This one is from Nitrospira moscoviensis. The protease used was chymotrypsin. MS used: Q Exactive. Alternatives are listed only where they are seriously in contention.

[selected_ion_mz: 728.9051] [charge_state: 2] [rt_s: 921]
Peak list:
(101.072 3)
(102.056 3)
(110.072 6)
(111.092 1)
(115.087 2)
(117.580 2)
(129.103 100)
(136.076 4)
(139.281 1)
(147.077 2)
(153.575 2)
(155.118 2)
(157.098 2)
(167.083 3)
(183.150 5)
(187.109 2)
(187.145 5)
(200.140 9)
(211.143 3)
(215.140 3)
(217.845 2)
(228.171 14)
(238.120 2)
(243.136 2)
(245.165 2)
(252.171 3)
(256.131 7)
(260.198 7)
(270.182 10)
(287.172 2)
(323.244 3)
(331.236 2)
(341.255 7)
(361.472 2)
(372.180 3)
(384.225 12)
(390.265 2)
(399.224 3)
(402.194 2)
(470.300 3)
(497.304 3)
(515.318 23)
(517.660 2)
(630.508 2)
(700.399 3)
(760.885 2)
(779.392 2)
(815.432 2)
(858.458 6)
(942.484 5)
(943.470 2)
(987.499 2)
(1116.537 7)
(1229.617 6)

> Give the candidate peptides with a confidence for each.
VKLEESAGQPSAKL
Confidence: 99%
Alternatives: -

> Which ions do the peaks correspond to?
101.072: imm. Q | 102.056: imm. E | 211.143: b2-NH3 | 228.171: b2 | 238.120: int(PSA-H2O) | 256.131: int(PSA) | 260.198: y2 | 287.172: int(SAK) | 323.244: b3-H2O | 331.236: y3 | 341.255: b3 | 384.225: int(PSAK) | 470.300: b4 | 497.304: y5-H2O | 515.318: y5 | 700.399: y7 | 858.458: y9 | 942.484: b9 | 987.499: y10 | 1116.537: y11 | 1229.617: y12